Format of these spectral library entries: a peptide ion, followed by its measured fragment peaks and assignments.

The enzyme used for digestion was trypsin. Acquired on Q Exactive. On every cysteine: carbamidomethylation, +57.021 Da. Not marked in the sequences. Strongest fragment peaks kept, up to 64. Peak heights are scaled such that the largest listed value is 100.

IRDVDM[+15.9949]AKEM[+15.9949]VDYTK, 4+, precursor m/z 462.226
	102.056  6.2 [E immonium]
	110.072  36.9
	120.081  16.4
	129.103  100.0 [y1-H2O]
	130.087  35.6 [y1-NH3]
	136.076  70.8 [Y immonium]
	141.066  8.0
	147.113  47.5 [y1]
	159.077  11.1
	175.119  9.2
	181.109  10.0
	187.071  21.9
	199.181  39.6
	209.104  30.4
	227.176  6.7
	228.650  9.9
	233.165  6.0
	240.134  10.3
	243.134  7.1
	248.162  27.6 [y2]
	251.102  14.1
	253.166  9.1 [b2-NH3]
	258.109  35.1
	258.145  28.1
	259.092  7.5
	276.157  25.3
	283.144  6.8
	313.186  5.5
	320.135  9.1
	329.146  12.0
	343.210  6.5
	359.029  23.3
	359.188  8.8
	372.180  9.3
	385.220  31.3 [b3]
	389.241  12.8
	411.225  11.0 [y3]
	421.184  11.2
	423.144  5.7
	439.211  15.3
	460.276  13.9
	484.287  7.9 [b4]
	526.254  17.1 [y4]
	531.317  20.1
	549.242  10.2
	567.255  61.3
	599.316  31.1 [b5]
	646.344  23.1
	662.292  6.5
	666.319  5.7
	679.289  11.5
	697.305  40.2
	717.384  22.4
	718.377  11.4
	810.390  26.5
	844.276  17.4
	861.299  13.7
	888.318  15.3
	905.338  8.1
	923.452  55.8
	992.517  6.4
	1056.515  7.7 [b9-H2O]
	1146.624  25.2
	1157.576  6.7
Chance of being right: 99%

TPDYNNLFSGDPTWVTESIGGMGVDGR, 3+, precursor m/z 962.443
	120.081  6.5 [F immonium]
	130.065  14.4
	132.081  9.0
	136.076  2.9 [Y immonium]
	158.093  4.0 [y1-NH3]
	159.092  100.0 [W immonium]
	171.114  9.6 [a2]
	173.129  2.4 [internal-VT-CO]
	175.119  6.5 [y1]
	181.098  7.8 [b2-H2O]
	183.113  2.0 [internal-VT-H2O]
	199.108  6.3 [b2]
	201.123  5.0 [internal-VT]
	203.102  2.6 [internal-TE-CO]
	213.087  5.8 [internal-PD]
	215.114  2.9 [y2-NH3]
	231.099  2.8 [internal-TE]
	232.141  56.2 [y2]
	243.110  6.3
	258.162  2.6
	260.090  2.1 [internal-SGD]
	300.120  7.3
	330.142  2.6 [y3-NH3]
	342.176  2.4 [internal-NNL]
	347.167  7.0 [y3]
	352.165  2.7
	367.174  2.5 [internal-PTW-H2O]
	385.187  3.3 [internal-PTW]
	490.193  3.7 [internal-PDYN]
	503.259  14.9 [y5]
	591.248  3.3 [b5]
	604.240  2.7 [internal-PDYNN]
	605.254  2.4
	634.298  3.1 [y6]
	673.297  2.1
	688.262  2.4 [b6-NH3]
	691.322  28.0 [y7]
	700.286  2.7
	705.287  3.1 [b6]
	717.324  2.3 [internal-PDYNNL]
	731.315  5.8 [y8-NH3]
	748.343  80.8 [y8]
	773.335  4.4
	790.368  3.4
	796.346  2.8
	800.356  2.4 [b7-H2O]
	801.345  3.2 [b7-NH3]
	818.365  11.3 [b7]
	861.427  18.9 [y9]
	935.433  4.9
	947.420  2.0 [b8-H2O]
	948.454  35.2 [y10]
	965.444  3.3 [b8]
	1077.492  13.2 [y11]
	1160.541  2.3 [y12-H2O]
	1178.551  42.5 [y12]
	1180.541  3.4
	1207.497  2.5 [b11-NH3]
	1224.517  35.1 [b11]
	1277.604  10.9 [y13]
	1404.596  7.4 [b13-H2O]
	1405.590  8.1 [b13-NH3]
	1422.614  6.6 [b13]
	1520.692  1.9
Chance of being right: 99%

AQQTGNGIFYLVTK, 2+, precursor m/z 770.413
	101.071  60.6 [Q immonium]
	120.081  40.4 [F immonium]
	129.102  100.0 [y1-H2O]
	130.066  5.4
	130.087  17.7 [y1-NH3]
	136.076  55.0 [Y immonium]
	140.071  5.4
	147.113  43.5 [y1]
	155.081  6.2
	159.076  5.6 [internal-TG]
	166.050  31.3
	173.129  5.2 [internal-VT-CO]
	183.077  76.1 [b2-NH3]
	185.092  14.3
	185.127  6.3
	185.165  6.2
	195.076  5.7
	200.103  94.6 [b2]
	201.123  12.6 [internal-VT]
	212.103  19.8 [internal-QT-H2O]
	213.086  17.1
	229.096  6.4 [internal-GNG]
	230.114  11.1 [internal-QT]
	230.151  11.7 [y2-H2O]
	234.124  5.7
	235.143  9.8
	240.097  17.2
	248.161  80.4 [y2]
	249.161  17.3 [internal-YL-CO]
	257.125  19.6 [internal-QQ]
	263.139  6.8
	277.154  37.4 [internal-YL]
	283.143  16.8
	285.156  9.6 [internal-NGI]
	297.156  10.9
	311.138  42.2 [b3-NH3]
	318.181  11.3 [internal-GIF]
	323.135  5.9
	328.163  15.9 [b3]
	330.141  6.9 [internal-TGNG]
	347.230  42.6 [y3]
	376.223  5.4 [internal-YLV]
	398.204  7.5
	424.222  36.6 [internal-IFY]
	426.200  7.0
	440.217  22.2
	441.172  27.9
	443.873  6.3
	460.313  39.4 [y4]
	472.221  5.0
	509.238  16.9
	526.262  6.5
	554.258  22.6
	569.230  6.0
	623.376  39.1 [y5]
	701.328  7.7
	735.347  6.9
	883.529  5.5 [y7]
	923.503  6.8
	940.544  14.6 [y8]
	1111.614  19.7 [y10]
	1212.645  7.3
	1324.689  5.4
	1495.795  5.3
Chance of being right: 99%

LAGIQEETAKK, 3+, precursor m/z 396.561
	101.069  29.4
	102.056  14.9 [E immonium]
	104.053  3.4
	110.072  3.9
	120.081  9.4
	129.066  5.4
	129.103  100.0 [y1-H2O]
	130.087  19.8 [y1-NH3]
	131.118  4.2
	136.076  4.8
	143.118  89.6
	147.113  21.9 [y1]
	157.134  40.5 [a2]
	171.113  9.7
	175.120  6.3
	185.129  16.3 [b2]
	187.144  12.2
	195.076  5.4
	200.140  18.0
	212.103  3.1
	213.087  11.4
	230.114  2.3
	231.098  3.8
	240.098  5.2
	241.082  14.4
	242.150  22.7 [b3]
	257.197  3.7 [y2-H2O]
	258.109  8.8
	259.091  2.1
	272.172  4.1
	274.188  4.2
	275.208  17.3 [y2]
	284.125  2.1
	299.172  2.1 [internal-GIQ]
	324.120  2.2
	327.239  7.0
	342.130  5.2
	346.246  12.2 [y3]
	370.126  2.2
	387.151  2.0 [internal-QEE]
	399.213  3.4
	399.707  4.0
	408.217  10.0 [y7-H2O++]
	413.168  4.2
	435.151  4.1
	443.187  2.0
	447.294  19.5 [y4]
	453.161  8.5
	471.172  6.5
	517.347  2.2
	524.203  2.8
	541.227  2.7
	558.325  7.2 [y5-H2O]
	576.340  12.9 [y5]
	669.316  2.0
	687.352  6.5
	688.336  2.5
	705.379  28.2 [y6]
	798.404  6.2
	815.419  4.3
	816.413  50.1 [y7-NH3]
	817.427  9.6
	818.419  2.8
	833.440  21.3 [y7]
Chance of being right: 99%

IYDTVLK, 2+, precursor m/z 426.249
	101.071  1.5
	110.072  4.0
	119.050  4.0
	120.081  8.8
	129.103  27.7 [y1-H2O]
	130.087  15.0 [y1-NH3]
	136.076  100.0 [Y immonium]
	147.113  28.3 [y1]
	155.118  1.3
	158.093  1.3
	173.129  13.9 [internal-TV-CO]
	175.119  4.3
	185.165  3.8 [internal-VL-CO]
	186.124  1.1
	189.088  2.9 [internal-DT-CO]
	197.165  1.1
	199.072  7.3 [internal-DT-H2O]
	201.124  8.5 [internal-TV]
	204.135  4.0
	213.159  2.4 [internal-VL]
	217.083  10.4 [internal-DT]
	233.092  1.2
	240.136  1.1
	242.187  6.7 [y2-H2O]
	249.160  21.2 [a2]
	251.103  2.7 [internal-YD-CO]
	260.198  37.7 [y2]
	270.145  4.0
	277.156  2.6 [b2]
	279.098  21.3 [internal-YD]
	298.140  32.0 [internal-DTV-H2O]
	310.178  1.2
	316.151  11.5 [internal-DTV]
	317.176  2.6
	320.171  1.1
	335.120  1.2
	359.265  5.4 [y3]
	362.135  27.7 [internal-YDT-H2O]
	380.146  31.2 [internal-YDT]
	392.179  1.3 [b3]
	418.266  1.0
	421.256  1.3
	429.235  1.8 [internal-DTVL]
	433.206  8.3
	442.582  1.3
	451.220  5.9
	460.315  11.4 [y4]
	461.204  11.1
	475.217  1.9 [b4-H2O]
	479.212  3.3 [internal-YDTV]
	493.229  1.6 [b4]
	534.335  1.4
	558.323  1.1
	575.344  16.1 [y5]
	671.228  2.7
	738.406  23.9 [y6]
Chance of being right: 99%